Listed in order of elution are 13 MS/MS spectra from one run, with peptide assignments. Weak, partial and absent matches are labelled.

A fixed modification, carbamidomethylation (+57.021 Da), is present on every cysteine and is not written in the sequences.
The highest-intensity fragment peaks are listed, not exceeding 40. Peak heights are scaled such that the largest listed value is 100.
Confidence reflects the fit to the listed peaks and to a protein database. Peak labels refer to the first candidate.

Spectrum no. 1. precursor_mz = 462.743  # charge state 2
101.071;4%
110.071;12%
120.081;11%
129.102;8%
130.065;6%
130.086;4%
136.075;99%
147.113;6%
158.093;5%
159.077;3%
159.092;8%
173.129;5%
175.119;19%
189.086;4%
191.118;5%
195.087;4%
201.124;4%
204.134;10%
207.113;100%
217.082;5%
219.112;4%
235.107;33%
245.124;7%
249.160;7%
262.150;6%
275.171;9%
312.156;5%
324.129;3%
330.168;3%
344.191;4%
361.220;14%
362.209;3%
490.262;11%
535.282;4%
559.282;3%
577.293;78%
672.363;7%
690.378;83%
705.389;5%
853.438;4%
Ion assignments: 175.119: y1 | 262.150: y2 | 361.220: y3 | 490.262: y4 | 577.293: y5 | 690.378: y6 | 853.438: y7 | 235.107: b2 | 158.093: y1-NH3 | 245.124: y2-NH3 | 344.191: y3-NH3 | 559.282: y5-H2O | 672.363: y6-H2O | 207.113: a2 | 173.129: int LS-CO | 189.086: int SE-CO | 201.124: int LS | 217.082: int SE | 312.156: int LSE-H2O | 330.168: int LSE | 136.075: immonium Y
Peptide: AYLSEVSR (99%)
Mods: none; Elemental formula: C40H65N11O14; Source protein: Enzyme required for production of the extracellular factor (EF) 3-hydroxypalmitic acid methyl ester (3-OH PAME) (phcB, Q1LJ51); Residues whose order the peaks leave open: none

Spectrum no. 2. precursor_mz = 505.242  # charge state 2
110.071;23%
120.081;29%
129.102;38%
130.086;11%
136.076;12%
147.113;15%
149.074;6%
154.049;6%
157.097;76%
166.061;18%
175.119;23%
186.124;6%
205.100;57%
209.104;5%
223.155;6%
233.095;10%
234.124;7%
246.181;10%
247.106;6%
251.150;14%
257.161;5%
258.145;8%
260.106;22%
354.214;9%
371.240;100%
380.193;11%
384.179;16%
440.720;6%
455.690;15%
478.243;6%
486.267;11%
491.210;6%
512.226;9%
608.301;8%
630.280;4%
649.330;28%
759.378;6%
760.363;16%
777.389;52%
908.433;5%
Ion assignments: 175.119: y1 | 371.240: y3 | 486.267: y4 | 649.330: y5 | 777.389: y6 | 908.433: y7 | 233.095: b2 | 257.161: y2-NH3 | 354.214: y3-NH3 | 759.378: y6-H2O | 760.363: y6-NH3 | 380.193: y6-H2O++ | 205.100: a2 | 260.106: int MQ | 136.076: immonium Y
Peptide: TMQYDPVR (99%)
Mods: none; Elemental formula: C43H68N12O14S; Source protein: Extra-cytoplasmic solute receptor protein (bug, Q1LBZ3); Residues whose order the peaks leave open: P6-V7

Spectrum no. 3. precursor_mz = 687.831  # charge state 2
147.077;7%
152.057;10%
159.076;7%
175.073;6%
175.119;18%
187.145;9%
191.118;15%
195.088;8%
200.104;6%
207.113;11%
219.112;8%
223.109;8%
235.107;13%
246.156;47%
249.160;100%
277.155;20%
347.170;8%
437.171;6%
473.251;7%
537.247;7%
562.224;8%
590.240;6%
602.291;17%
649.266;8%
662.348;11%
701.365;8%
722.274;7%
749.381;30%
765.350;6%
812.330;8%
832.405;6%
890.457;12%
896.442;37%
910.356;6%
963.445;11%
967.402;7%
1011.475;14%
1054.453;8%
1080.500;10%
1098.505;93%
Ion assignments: 175.119: y1 | 246.156: y2 | 662.348: y6 | 749.381: y7 | 896.442: y8 | 1011.475: y9 | 1098.505: y10 | 277.155: b2 | 1080.500: y10-H2O | 249.160: a2 | 207.113: int FS-CO | 235.107: int FS
Peptide: YISDFSTVTDAR (99%)
Mods: none; Elemental formula: C60H91N15O22; Source protein: TonB-dependent receptor (Rmet_4565, Q1LEJ9); Residues whose order the peaks leave open: Y1-I2, T7-D10

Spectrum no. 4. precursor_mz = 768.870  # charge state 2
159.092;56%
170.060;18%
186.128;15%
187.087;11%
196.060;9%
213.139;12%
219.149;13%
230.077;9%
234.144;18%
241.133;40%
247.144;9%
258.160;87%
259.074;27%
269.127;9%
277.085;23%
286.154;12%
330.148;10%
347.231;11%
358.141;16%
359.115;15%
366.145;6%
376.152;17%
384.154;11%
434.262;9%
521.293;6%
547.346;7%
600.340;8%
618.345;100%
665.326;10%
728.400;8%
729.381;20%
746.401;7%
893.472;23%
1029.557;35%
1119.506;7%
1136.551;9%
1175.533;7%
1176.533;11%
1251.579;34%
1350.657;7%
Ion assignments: 234.144: y2 | 347.231: y3 | 434.262: y4 | 521.293: y5 | 618.345: y6 | 746.401: y7 | 893.472: y8 | 1136.551: y10 | 1251.579: y11 | 1350.657: y12 | 286.154: b2 | 600.340: y6-H2O | 728.400: y7-H2O | 729.381: y7-NH3 | 258.160: a2 | 230.077: int DN | 159.092: immonium W
Peptide: WVDNEFQPSSLSK (99%)
Mods: none; Elemental formula: C69H101N17O23; Source protein: ABC-type sugar transporter, periplasmic component, probable sugar binding (Rmet_2229, Q1LL68); Residues whose order the peaks leave open: N4-E5, S12-K13

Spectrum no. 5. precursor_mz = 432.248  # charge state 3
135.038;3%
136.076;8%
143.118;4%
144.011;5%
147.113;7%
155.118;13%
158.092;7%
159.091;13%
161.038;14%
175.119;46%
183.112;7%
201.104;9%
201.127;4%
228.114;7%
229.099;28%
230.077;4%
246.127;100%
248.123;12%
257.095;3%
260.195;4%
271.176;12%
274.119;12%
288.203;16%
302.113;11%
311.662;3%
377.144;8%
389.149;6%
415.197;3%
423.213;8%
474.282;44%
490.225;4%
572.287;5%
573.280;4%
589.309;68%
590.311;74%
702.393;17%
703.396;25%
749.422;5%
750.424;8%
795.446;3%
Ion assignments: 175.119: y1 | 288.203: y2 | 795.446: y7 | 158.092: y1-NH3 | 271.176: y2-NH3 | 143.118: a2
Peptide: VAMVVAHELGIR (90%)
Mods: none; Elemental formula: C57H99N17O15S; Source protein: Xanthine dehydrogenase, subunit B (xdhB, Q1LPZ8); Residues whose order the peaks leave open: V1-V5, A6-G10

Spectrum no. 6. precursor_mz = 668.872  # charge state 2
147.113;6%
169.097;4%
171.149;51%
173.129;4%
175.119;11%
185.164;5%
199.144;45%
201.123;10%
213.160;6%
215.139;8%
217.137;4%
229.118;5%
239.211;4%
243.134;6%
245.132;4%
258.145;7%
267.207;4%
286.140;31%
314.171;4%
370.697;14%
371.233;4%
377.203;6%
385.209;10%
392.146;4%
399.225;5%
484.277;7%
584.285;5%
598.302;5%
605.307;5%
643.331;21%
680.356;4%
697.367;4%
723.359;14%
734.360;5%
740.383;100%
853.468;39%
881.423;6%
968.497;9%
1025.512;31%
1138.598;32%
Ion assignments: 175.119: y1 | 643.331: y5 | 740.383: y6 | 370.697: y6++ | 853.468: y7 | 968.497: y8 | 1025.512: y9 | 1138.598: y10 | 199.144: b2 | 484.277: b5 | 723.359: y6-NH3 | 171.149: a2 | 185.164: int VL-CO | 201.123: int DL-CO | 213.160: int VL | 229.118: int DL | 286.140: int LGD | 385.209: int VLGD | 399.225: int LGDL
Peptide: VVLGDLPPGQWR (99%)
Mods: none; Elemental formula: C62H97N17O16; Source protein: Dual-specificity RNA pseudouridine synthase RluF (rsuA1, Q1LNG1); Residues whose order the peaks leave open: P8-W11

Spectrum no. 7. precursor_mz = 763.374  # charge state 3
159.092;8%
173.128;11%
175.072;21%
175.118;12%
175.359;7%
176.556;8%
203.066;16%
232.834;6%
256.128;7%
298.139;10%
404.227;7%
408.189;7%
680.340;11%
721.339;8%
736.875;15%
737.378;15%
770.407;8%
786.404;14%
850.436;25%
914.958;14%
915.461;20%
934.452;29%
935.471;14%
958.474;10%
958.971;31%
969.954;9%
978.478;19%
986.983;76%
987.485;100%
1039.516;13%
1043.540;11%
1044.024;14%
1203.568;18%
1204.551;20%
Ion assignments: 175.118: y1 | 404.227: y4 | 721.339: y6 | 934.452: y8 | 1203.568: y11 | 680.340: y12++ | 736.875: y13++ | 786.404: y14++ | 850.436: y15++ | 914.958: y16++ | 958.474: y17++ | 986.983: y18++ | 1043.540: y19++ | 203.066: b2 | 978.478: y18-NH3++ | 298.139: b3-H2O | 175.072: a2 | 159.092: immonium W | 737.378: y13++ M+1 | 915.461: y16++ M+1 | 987.485: y18++ M+1
Peptide: DSLGSEQVIRPGDVNWMTAGR (99%)
Mods: none; Elemental formula: C96H154N30O33S; Source protein: Pirin family protein (Rmet_0273, Q1LRR7); Residues whose order the peaks leave open: D1-S2, P11-D13, V14-N15, W16-M17, T18-G20

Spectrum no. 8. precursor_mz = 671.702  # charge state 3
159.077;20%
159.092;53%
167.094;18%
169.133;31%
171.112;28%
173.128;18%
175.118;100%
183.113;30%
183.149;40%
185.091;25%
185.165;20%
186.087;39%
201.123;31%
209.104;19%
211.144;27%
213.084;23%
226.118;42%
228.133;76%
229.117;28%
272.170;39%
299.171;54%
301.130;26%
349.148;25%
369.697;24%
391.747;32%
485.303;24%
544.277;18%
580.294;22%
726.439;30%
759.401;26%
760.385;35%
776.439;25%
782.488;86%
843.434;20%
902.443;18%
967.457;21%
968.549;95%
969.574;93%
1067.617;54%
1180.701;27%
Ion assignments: 175.118: y1 | 272.170: y2 | 782.488: y7 | 391.747: y7++ | 968.549: y9 | 1067.617: y10 | 1180.701: y11 | 228.133: b3 | 299.171: b4 | 171.112: int VA | 186.087: int GQ | 349.148: int YGQ | 159.092: immonium W
Peptide: AGVAWYGQLVGEPTALKPR (90%)
Mods: none; Elemental formula: C93H145N25O25; Source protein: Carboxymethylenebutenolidase (Dienelactone hydrolase) (Rmet_2622, Q1LK27); Residues whose order the peaks leave open: A1-V3, W5-Q8, G11-E12, P13-K17

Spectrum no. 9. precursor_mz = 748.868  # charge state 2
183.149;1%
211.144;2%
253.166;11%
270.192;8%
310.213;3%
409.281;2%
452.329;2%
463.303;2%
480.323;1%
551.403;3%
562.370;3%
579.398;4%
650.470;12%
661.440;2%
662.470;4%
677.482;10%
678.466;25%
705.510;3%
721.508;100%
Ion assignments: nothing assigned
Peptide: FGVM(+15.99)WM(+15.99)VIAGPKE (60%); anything else (40%)

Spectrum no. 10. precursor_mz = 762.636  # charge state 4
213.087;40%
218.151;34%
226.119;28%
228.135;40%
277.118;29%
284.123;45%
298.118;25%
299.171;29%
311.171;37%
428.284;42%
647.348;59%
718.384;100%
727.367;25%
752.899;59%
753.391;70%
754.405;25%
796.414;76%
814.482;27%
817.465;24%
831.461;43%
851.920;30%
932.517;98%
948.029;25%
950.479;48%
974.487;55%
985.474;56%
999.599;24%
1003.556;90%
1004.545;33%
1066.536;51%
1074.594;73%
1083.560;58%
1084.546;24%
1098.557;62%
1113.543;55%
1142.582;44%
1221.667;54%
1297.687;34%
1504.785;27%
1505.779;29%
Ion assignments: 647.348: y5 | 718.384: y6 | 831.461: y7 | 932.517: y8 | 1003.556: y9 | 1074.594: y10 | 1221.667: y11 | 1504.785: y14 | 752.899: y14++ | 796.414: y15++ | 974.487: b9 | 1142.582: b11 | 851.920: y16-NH3++ | 213.087: int PD | 277.118: int EF | 284.123: int PDA | 1505.779: y14 M+1
Peptide: AKLEFQGAEPAWQSPDAFAATIASEQKR (90%)
Mods: none; Elemental formula: C136H207N37O43; Source protein: Extra-cytoplasmatic solute receptor (bug, Q1LFC4); Residues whose order the peaks leave open: A1-E9, P10-A11, W12-Q13, P15-A17, S24-R28

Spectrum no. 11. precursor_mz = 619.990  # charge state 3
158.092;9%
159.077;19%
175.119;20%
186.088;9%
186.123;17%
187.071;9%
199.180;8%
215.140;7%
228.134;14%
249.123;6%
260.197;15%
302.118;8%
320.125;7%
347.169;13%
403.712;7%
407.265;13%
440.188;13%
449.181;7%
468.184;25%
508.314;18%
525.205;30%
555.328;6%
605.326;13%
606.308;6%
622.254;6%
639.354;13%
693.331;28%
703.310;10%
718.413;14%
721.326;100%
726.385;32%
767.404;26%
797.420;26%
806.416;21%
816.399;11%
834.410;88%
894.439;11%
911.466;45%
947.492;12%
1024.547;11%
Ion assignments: 260.197: y2 | 407.265: y3 | 508.314: y4 | 639.354: y5 | 726.385: y6 | 797.420: y7 | 911.466: y8 | 1024.547: y9 | 187.071: b2 | 468.184: b5 | 525.205: b6 | 622.254: b7 | 721.326: b8 | 834.410: b9 | 947.492: b10 | 894.439: y8-NH3 | 703.310: b8-H2O | 816.399: b9-H2O | 159.077: a2 | 440.188: a5 | 693.331: a8 | 806.416: a9 | 158.092: int NA-CO | 186.088: int NA | 228.134: int IN | 249.123: int TF | 302.118: int SMT-H2O | 320.125: int SMT
Peptide: DASGHGPVIINASMTFLK (99%)
Mods: none; Elemental formula: C82H132N22O25S; Source protein: Thioesterase superfamily (Rmet_1151, Q1LP89); Residues whose order the peaks leave open: D1-A2, S3-H5, L17-K18

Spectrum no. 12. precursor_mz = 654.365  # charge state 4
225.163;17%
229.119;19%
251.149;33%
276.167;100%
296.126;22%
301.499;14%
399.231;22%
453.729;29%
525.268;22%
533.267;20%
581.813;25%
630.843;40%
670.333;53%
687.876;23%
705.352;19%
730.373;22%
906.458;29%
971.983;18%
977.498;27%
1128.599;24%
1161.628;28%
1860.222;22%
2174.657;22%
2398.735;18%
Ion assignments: 276.167: y2 | 533.267: y5 | 670.333: y6 | 906.458: y8 | 453.729: y8++ | 977.498: y9 | 1161.628: y11 | 630.843: y12++ | 730.373: b7 | 1128.599: b11 | 229.119: int ID
Peptide: IGVFPSEIGIDLLVLAAHVHAADTR (90%)
Mods: none; Elemental formula: C119H192N32O34; Source protein: 7-cyano-7-deazaguanine synthase (Rmet_1470, Q1LNC3); Residues whose order the peaks leave open: I1-E7, I8-D11, L15-A16, H18-V19, A21-D23, T24-R25

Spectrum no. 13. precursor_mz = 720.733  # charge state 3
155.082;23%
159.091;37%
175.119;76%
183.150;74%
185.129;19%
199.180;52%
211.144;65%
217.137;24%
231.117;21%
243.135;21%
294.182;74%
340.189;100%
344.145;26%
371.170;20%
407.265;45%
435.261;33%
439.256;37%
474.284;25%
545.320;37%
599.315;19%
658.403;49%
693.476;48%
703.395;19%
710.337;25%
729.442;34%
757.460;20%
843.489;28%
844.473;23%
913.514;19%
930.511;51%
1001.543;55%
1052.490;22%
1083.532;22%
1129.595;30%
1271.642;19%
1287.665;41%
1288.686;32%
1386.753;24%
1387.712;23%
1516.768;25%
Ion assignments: 175.119: y1 | 474.284: y3 | 545.320: y4 | 658.403: y5 | 729.442: y6 | 843.489: y7 | 930.511: y8 | 1001.543: y9 | 1129.595: y10 | 1287.665: y12 | 1386.753: y13 | 435.261: b4 | 294.182: a3 | 407.265: a4 | 183.150: int PL-CO | 185.129: int AL | 211.144: int PL | 243.135: int LE | 340.189: int PLE | 439.256: int PLEV | 159.091: immonium W
Peptide: (-17.03)-QPLLPLEVSAQASNALAWLR (99%)
Mods: cyclisation to pyroglutamate on the N-terminus; Elemental formula: C99H158N26O28; Source protein: UDP-N-acetylmuramoyl-L-alanyl-D-glutamate--2,6-diaminopimelate ligase (murE, Q1LIM1); Residues whose order the peaks leave open: Q1-L4, P5-E7, S9-A10, W18-L19

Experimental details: Biological source: Cupriavidus metallidurans CH34. Sample details: medium: Tris-buffered mineral salt medium with sodium gluconate. Proteolytic enzyme: trypsin. Tandem mass spectra were obtained on Orbitrap Exploris 480 by means of HCD fragmentation.